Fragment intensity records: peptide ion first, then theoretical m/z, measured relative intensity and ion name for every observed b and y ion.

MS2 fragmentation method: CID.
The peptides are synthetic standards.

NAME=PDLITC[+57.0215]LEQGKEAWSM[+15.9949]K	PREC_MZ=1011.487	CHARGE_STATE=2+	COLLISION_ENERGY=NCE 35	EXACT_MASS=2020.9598
* 294.148[7] (y2)
* 326.171[8] (b3)
* 381.180[20] (y3)
* 439.255[8] (b4)
* 540.303[15] (b5)
* 567.260[24] (y4)
* 605.282[6] (y10^2)
* 638.297[29] (y5)
* 700.333[19] (b6)
* 741.839[9] (y12^2)
* 767.339[28] (y6)
* 813.417[22] (b7)
* 848.905[16] (y14^2)
* 864.917[16] (b15^2)
* 895.434[18] (y7)
* 905.447[100] (y15^2)
* 938.434[28] (b16^2)
* 942.460[30] (b8)
* 952.456[44] (y8)
* 962.961[39] (y16^2)
* 1070.519[29] (b9)
* 1080.514[37] (y9)
* 1127.540[10] (b10)
* 1209.557[37] (y10)
* 1255.635[19] (b11)
* 1322.641[15] (y11)
* 1384.678[27] (b12)
* 1455.715[34] (b13)
* 1482.672[25] (y12)
* 1583.719[28] (y13)
* 1641.794[66] (b14)
* 1696.803[2] (y14)
* 1728.826[14] (b15)
* 1809.887[1] (y15)
* 1875.862[2] (b16)
* 1924.914[1] (y16)
$$$$

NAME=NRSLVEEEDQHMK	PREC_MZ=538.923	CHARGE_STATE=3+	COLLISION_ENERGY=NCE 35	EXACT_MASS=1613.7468
* 208.110[1] (y3^2)
* 271.151[18] (b2)
* 272.139[18] (y4^2)
* 278.153[26] (y2)
* 285.672[2] (b5^2)
* 329.652[20] (y5^2)
* 350.193[10] (b6^2)
* 358.183[8] (b3)
* 394.174[19] (y6^2)
* 414.714[6] (b7^2)
* 415.212[23] (y3)
* 458.695[39] (y7^2)
* 471.267[77] (b4)
* 479.235[11] (b8^2)
* 523.216[56] (y8^2)
* 543.271[8] (y4)
* 570.336[100] (b5)
* 572.751[13] (y9^2)
* 600.778[6] (b10^2)
* 629.293[4] (y10^2)
* 658.298[53] (y5)
* 669.308[76] (b11^2)
* 699.378[65] (b6)
* 734.828[64] (b12^2)
* 750.859[3] (y12^2)
* 787.340[43] (y6)
* 828.421[37] (b7)
* 916.383[24] (y7)
* 957.464[8] (b8)
* 1045.426[13] (y8)
* 1072.491[15] (b9)
* 1200.549[6] (b10)
* 1337.608[1] (b11)
$$$$

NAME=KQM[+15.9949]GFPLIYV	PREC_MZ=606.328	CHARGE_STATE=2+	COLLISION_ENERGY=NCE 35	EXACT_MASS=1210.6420
* 257.161[1] (b2)
* 281.150[48] (y2)
* 353.173[1] (b6^2)
* 394.234[6] (y3)
* 404.196[2] (b3)
* 409.715[1] (b7^2)
* 461.218[2] (b4)
* 466.257[11] (b8^2)
* 507.318[1] (y4)
* 547.789[100] (b9^2)
* 705.339[1] (b6)
* 751.439[1] (y6)
* 808.460[1] (y7)
* 818.423[11] (b7)
* 931.507[77] (b8)
* 955.496[1] (y8)
* 1083.554[1] (y9)
* 1094.570[2] (b9)
$$$$

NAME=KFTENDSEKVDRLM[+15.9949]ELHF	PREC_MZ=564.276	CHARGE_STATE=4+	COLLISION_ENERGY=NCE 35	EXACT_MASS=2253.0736
* 166.086[10] (y1)
* 189.113[1] (b3^2)
* 273.140[1] (y4^2)
* 276.171[6] (b2)
* 303.145[10] (y2)
* 310.656[1] (b5^2)
* 321.169[1] (y7^3)
* 359.511[2] (y8^3)
* 360.505[6] (b9^3)
* 368.169[1] (b6^2)
* 377.218[2] (b3)
* 392.534[1] (y9^3)
* 411.685[1] (b7^2)
* 416.229[20] (y3)
* 431.870[1] (b11^3)
* 435.232[15] (y10^3)
* 476.206[2] (b8^2)
* 478.247[4] (y11^3)
* 481.250[19] (y7^2)
* 483.904[3] (b12^3)
* 506.261[15] (b4)
* 521.599[3] (b13^3)
* 538.763[16] (y8^2)
* 540.254[15] (b9^2)
* 545.272[12] (y4)
* 545.600[12] (y13^3)
* 570.610[3] (b14^3)
* 588.298[39] (y9^2)
* 589.788[9] (b10^2)
* 613.625[12] (b15^3)
* 620.304[13] (b5)
* 626.628[8] (y15^3)
* 647.302[6] (b11^2)
* 651.319[27] (b16^3)
* 652.345[19] (y10^2)
* 692.307[9] (y5)
* 697.005[100] (b17^3)
* 716.866[21] (y11^2)
* 725.352[2] (b12^2)
* 735.331[35] (b6)
* 760.382[16] (y12^2)
* 805.391[4] (y6)
* 817.896[8] (y13^2)
* 822.363[2] (b7)
* 855.412[1] (b14^2)
* 874.917[26] (y14^2)
* 919.933[4] (b15^2)
* 939.439[24] (y15^2)
* 951.405[9] (b8)
* 961.492[4] (y7)
* 976.475[24] (b16^2)
* 989.962[10] (y16^2)
* 1063.497[1] (y17^2)
* 1076.519[1] (y8)
* 1079.500[1] (b9)
* 1175.588[1] (y9)
* 1178.569[1] (b10)
* 1293.596[1] (b11)
$$$$

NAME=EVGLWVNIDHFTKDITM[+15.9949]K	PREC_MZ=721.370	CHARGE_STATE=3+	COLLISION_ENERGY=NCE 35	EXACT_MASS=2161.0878
* 229.118[1] (b2)
* 286.140[1] (b3)
* 294.148[1] (y2)
* 312.157[1] (y5^2)
* 376.205[1] (y6^2)
* 395.196[1] (y3)
* 399.224[2] (b4)
* 426.728[1] (y7^2)
* 500.263[2] (y8^2)
* 508.280[3] (y4)
* 568.792[12] (y9^2)
* 582.296[1] (b10^2)
* 585.303[2] (b5)
* 623.307[2] (y5)
* 626.306[8] (y10^2)
* 682.848[5] (y11^2)
* 684.372[2] (b6)
* 706.354[1] (b12^2)
* 739.869[36] (y12^2)
* 751.402[1] (y6)
* 770.401[1] (b13^2)
* 789.403[74] (y13^2)
* 798.414[1] (b7)
* 827.915[2] (b14^2)
* 852.450[1] (y7)
* 882.443[100] (y14^2)
* 884.457[10] (b15^2)
* 911.499[1] (b8)
* 934.981[1] (b16^2)
* 999.518[1] (y8)
* 1008.498[2] (b17^2)
* 1017.030[1] (y17^2)
* 1026.526[1] (b9)
* 1136.577[1] (y9)
* 1163.584[1] (b10)
* 1251.604[1] (y10)
* 1411.700[1] (b12)
* 1539.795[1] (b13)
$$$$

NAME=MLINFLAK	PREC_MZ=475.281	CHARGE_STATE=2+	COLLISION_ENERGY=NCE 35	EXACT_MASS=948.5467
* 147.113[2] (y1)
* 218.150[9] (y2)
* 245.132[30] (b2)
* 331.234[2] (y3)
* 353.218[1] (y6^2)
* 358.216[5] (b3)
* 409.760[4] (y7^2)
* 478.302[1] (y4)
* 592.345[18] (y5)
* 619.327[2] (b5)
* 705.429[100] (y6)
* 732.411[5] (b6)
* 803.448[4] (b7)
* 818.513[19] (y7)
$$$$

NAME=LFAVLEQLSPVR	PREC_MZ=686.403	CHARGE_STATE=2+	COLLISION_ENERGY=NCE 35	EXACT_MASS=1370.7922
* 261.160[6] (b2)
* 274.187[1] (y2)
* 332.197[9] (b3)
* 350.211[1] (y6^2)
* 371.240[72] (y3)
* 431.265[10] (b4)
* 458.272[100] (y4)
* 471.274[1] (y8^2)
* 520.809[1] (y9^2)
* 544.349[13] (b5)
* 556.327[4] (y10^2)
* 571.356[21] (y5)
* 629.861[2] (y11^2)
* 673.392[11] (b6)
* 699.415[15] (y6)
* 801.451[17] (b7)
* 828.457[30] (y7)
* 914.535[72] (b8)
* 941.541[29] (y8)
* 1001.567[49] (b9)
* 1040.610[8] (y9)
* 1098.619[1] (b10)
* 1111.647[8] (y10)
* 1197.688[5] (b11)
* 1258.715[1] (y11)
$$$$

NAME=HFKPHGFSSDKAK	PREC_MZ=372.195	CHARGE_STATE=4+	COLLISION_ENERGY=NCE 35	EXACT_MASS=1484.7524
* 116.086[1] (y3^3)
* 138.415[7] (b3^3)
* 143.071[1] (b2^2)
* 147.113[16] (y1)
* 154.429[1] (y4^3)
* 173.626[22] (y3^2)
* 183.439[3] (y5^3)
* 207.118[3] (b3^2)
* 212.450[3] (y6^3)
* 218.150[35] (y2)
* 231.140[13] (y4^2)
* 235.459[8] (b6^3)
* 255.645[5] (b4^2)
* 261.473[2] (y7^3)
* 274.656[11] (y5^2)
* 280.480[2] (y8^3)
* 284.482[4] (b7^3)
* 285.135[39] (b2)
* 313.493[5] (b8^3)
* 318.172[9] (y6^2)
* 324.174[71] (b5^2)
* 326.166[7] (y9^3)
* 342.503[4] (b9^3)
* 346.245[29] (y3)
* 352.685[18] (b6^2)
* 380.846[3] (b10^3)
* 391.706[7] (y7^2)
* 401.216[7] (y11^3)
* 413.230[10] (b3)
* 420.217[40] (y8^2)
* 426.219[58] (b7^2)
* 447.223[75] (b12^3)
* 450.238[68] (y12^3)
* 461.272[53] (y4)
* 469.735[82] (b8^2)
* 488.746[15] (y9^2)
* 510.282[21] (b4)
* 513.251[40] (b9^2)
* 537.272[31] (y10^2)
* 548.304[18] (y5)
* 570.765[100] (b10^2)
* 601.320[5] (y11^2)
* 635.336[21] (y6)
* 647.341[4] (b5)
* 670.331[1] (b12^2)
* 674.854[1] (y12^2)
* 704.363[1] (b6)
* 782.404[1] (y7)
* 839.426[3] (y8)
* 851.431[1] (b7)
* 976.485[1] (y9)
$$$$

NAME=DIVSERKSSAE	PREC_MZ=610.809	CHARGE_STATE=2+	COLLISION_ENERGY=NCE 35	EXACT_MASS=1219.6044
* 219.098[4] (y2)
* 229.118[28] (b2)
* 306.130[2] (y3)
* 328.187[10] (b3)
* 339.182[2] (y6^2)
* 393.162[4] (y4)
* 403.704[1] (y7^2)
* 415.219[3] (b4)
* 447.220[21] (y8^2)
* 458.248[8] (b8^2)
* 496.754[100] (y9^2)
* 501.764[5] (b9^2)
* 521.257[7] (y5)
* 537.283[8] (b10^2)
* 544.261[6] (b5)
* 553.296[85] (y10^2)
* 677.358[30] (y6)
* 700.362[7] (b6)
* 806.400[13] (y7)
* 828.457[30] (b7)
* 893.432[71] (y8)
* 915.489[9] (b8)
* 992.501[39] (y9)
* 1002.521[3] (b9)
* 1073.559[2] (b10)
$$$$

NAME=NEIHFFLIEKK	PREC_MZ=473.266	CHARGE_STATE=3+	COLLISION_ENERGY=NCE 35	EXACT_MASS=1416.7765
* 138.108[1] (y2^2)
* 147.113[1] (y1)
* 202.629[1] (y3^2)
* 244.093[10] (b2)
* 259.171[2] (y4^2)
* 275.208[9] (y2)
* 315.713[2] (y5^2)
* 321.156[1] (b5^2)
* 357.177[3] (b3)
* 389.247[1] (y6^2)
* 394.690[1] (b6^2)
* 404.250[4] (y3)
* 451.232[2] (b7^2)
* 494.236[3] (b4)
* 507.774[2] (b8^2)
* 517.334[10] (y4)
* 531.311[20] (y8^2)
* 572.295[5] (b9^2)
* 587.853[100] (y9^2)
* 630.419[5] (y5)
* 636.343[1] (b10^2)
* 641.304[1] (b5)
* 652.374[15] (y10^2)
* 777.487[1] (y6)
* 788.373[3] (b6)
* 901.457[4] (b7)
* 924.555[1] (y7)
* 1014.541[1] (b8)
* 1061.614[1] (y8)
* 1143.583[1] (b9)
$$$$

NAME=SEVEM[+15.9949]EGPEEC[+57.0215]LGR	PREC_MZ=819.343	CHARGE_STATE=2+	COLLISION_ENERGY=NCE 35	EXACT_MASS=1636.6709
* 232.140[3] (y2)
* 316.150[4] (b3)
* 345.224[6] (y3)
* 430.700[1] (y7^2)
* 445.193[8] (b4)
* 459.211[1] (y8^2)
* 505.255[38] (y4)
* 523.732[1] (y9^2)
* 592.228[8] (b5)
* 597.250[9] (y10^2)
* 634.298[27] (y5)
* 661.771[20] (y11^2)
* 711.305[48] (y12^2)
* 721.271[28] (b6)
* 763.340[3] (y6)
* 778.292[23] (b7)
* 860.393[54] (y7)
* 875.345[1] (b8)
* 917.415[100] (y8)
* 1004.388[11] (b9)
* 1046.457[41] (y9)
* 1133.430[16] (b10)
* 1193.493[26] (y10)
* 1293.461[6] (b11)
* 1322.535[10] (y11)
* 1406.545[15] (b12)
* 1421.604[3] (y12)
* 1463.567[5] (b13)
$$$$

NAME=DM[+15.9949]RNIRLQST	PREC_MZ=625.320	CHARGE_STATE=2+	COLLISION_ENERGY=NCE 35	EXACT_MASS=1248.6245
* 207.098[1] (y2)
* 263.070[1] (b2)
* 302.674[1] (y5^2)
* 323.652[1] (b5^2)
* 335.156[1] (y3)
* 359.216[1] (y6^2)
* 401.703[1] (b6^2)
* 419.171[1] (b3)
* 448.240[1] (y4)
* 458.245[1] (b7^2)
* 494.288[1] (y8^2)
* 522.274[1] (b8^2)
* 533.214[1] (b4)
* 565.790[2] (b9^2)
* 567.806[100] (y9^2)
* 604.341[1] (y5)
* 646.298[1] (b5)
* 717.425[1] (y6)
* 802.399[1] (b6)
* 831.468[2] (y7)
* 987.569[1] (y8)
$$$$

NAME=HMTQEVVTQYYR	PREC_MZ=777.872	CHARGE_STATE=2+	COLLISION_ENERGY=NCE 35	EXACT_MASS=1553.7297
* 269.107[36] (b2)
* 338.182[4] (y2)
* 370.154[5] (b3)
* 413.200[1] (b7^2)
* 415.214[1] (y6^2)
* 498.213[3] (b4)
* 501.246[10] (y3)
* 529.269[1] (y8^2)
* 593.299[1] (y9^2)
* 609.285[4] (b10^2)
* 627.255[11] (b5)
* 629.304[11] (y4)
* 643.822[1] (y10^2)
* 709.343[3] (y11^2)
* 726.324[15] (b6)
* 730.352[35] (y5)
* 825.392[15] (b7)
* 829.420[36] (y6)
* 926.440[4] (b8)
* 928.489[31] (y7)
* 1054.499[6] (b9)
* 1057.531[22] (y8)
* 1185.590[25] (y9)
* 1217.562[4] (b10)
* 1286.638[100] (y10)
* 1380.625[4] (b11)
* 1417.678[17] (y11)
$$$$